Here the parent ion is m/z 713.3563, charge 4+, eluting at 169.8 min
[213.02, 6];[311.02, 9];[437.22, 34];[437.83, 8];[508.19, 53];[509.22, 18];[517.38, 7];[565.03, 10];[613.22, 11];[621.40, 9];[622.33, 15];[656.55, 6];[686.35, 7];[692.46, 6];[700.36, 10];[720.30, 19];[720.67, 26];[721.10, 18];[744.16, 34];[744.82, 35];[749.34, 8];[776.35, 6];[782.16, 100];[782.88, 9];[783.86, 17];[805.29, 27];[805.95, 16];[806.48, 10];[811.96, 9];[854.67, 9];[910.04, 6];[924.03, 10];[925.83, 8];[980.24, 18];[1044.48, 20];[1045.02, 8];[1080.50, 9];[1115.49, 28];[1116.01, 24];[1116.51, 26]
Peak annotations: 437.22: y3+ +FDR, 508.19: y4+ +A, 621.40: y5+ +L, 692.46: y6+ +A, 565.03: b5+, 622.33: b6+ +G, 700.36: b13++, 980.24: b18++, 1044.48: b19++ +E, 1080.50: b20++ +A, 720.67: b20+++, 1116.01: b21++ +A, 782.16: b22+++ +L, 854.67: b24+++ +AF, 744.16: b21+++ or y20+++, 509.22: y4+ isotope
Peptide: [Carbamidomethyl]-AGEHIGIC[Carbamidomethyl]SVC[Carbamidomethyl]SAHPLVIEAALAFDR, 30%
Precursor neutral mass: 2849.396 Da

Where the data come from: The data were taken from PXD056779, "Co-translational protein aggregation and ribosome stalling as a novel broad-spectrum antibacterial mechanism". Sample origin: Escherichia coli. The peptides come from proteins digested with trypsin. Data acquired on LTQ Orbitrap Elite. Low-resolution MS/MS; allow 0.5 m/z on fragment masses.